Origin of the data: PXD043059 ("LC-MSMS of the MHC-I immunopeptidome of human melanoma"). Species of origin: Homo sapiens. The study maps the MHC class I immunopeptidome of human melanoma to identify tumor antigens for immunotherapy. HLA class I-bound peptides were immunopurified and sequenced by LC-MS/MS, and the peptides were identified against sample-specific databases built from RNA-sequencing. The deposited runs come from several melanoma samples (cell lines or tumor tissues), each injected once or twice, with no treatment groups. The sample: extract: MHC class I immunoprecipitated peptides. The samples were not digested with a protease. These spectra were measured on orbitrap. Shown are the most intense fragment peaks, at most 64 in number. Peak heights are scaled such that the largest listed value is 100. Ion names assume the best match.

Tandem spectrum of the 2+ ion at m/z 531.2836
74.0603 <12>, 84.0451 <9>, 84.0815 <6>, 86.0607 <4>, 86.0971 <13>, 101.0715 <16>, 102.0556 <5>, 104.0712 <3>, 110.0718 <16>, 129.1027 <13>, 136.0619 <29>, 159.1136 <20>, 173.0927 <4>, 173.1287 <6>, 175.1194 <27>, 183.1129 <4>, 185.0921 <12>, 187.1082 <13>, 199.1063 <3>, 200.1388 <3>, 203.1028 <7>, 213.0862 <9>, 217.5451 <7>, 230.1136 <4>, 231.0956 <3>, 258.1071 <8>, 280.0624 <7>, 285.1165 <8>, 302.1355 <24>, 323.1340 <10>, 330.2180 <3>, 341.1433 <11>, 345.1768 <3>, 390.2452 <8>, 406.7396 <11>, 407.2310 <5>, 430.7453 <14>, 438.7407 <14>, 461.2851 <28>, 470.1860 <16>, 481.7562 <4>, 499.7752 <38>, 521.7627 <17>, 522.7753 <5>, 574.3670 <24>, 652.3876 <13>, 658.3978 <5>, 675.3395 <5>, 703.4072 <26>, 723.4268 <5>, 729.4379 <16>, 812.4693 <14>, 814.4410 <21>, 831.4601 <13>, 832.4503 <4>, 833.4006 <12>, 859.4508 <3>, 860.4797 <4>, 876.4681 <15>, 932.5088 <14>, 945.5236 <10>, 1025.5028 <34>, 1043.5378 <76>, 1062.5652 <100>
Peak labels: [(175.1194, "y1"), (390.2452, "y3"), (461.2851, "y4"), (574.3670, "y5"), (703.4072, "y6"), (831.4601, "y7"), (932.5088, "y8"), (231.0956, "b2"), (814.4410, "y7-NH3"), (407.2310, "y7-H2O++"), (213.0862, "b2-H2O"), (341.1433, "b3-H2O"), (470.1860, "b4-H2O"), (102.0556, "a1"), (203.1028, "a2"), (522.7753, "prec-NH3++"), (74.0603, "imm. T"), (84.0451, "imm. E-H2O"), (84.0815, "imm. K-NH3"), (86.0971, "imm. L/I"), (101.0715, "imm. Q")]
Proposed peptide: ETQELASKR (99%)
Mods: none; Precursor mass error: +1.3 ppm; Cleavages seen: 7 of 8; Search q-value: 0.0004; Neutral mass: 1060.553 Da; Residues the ladder does not order: S7-K8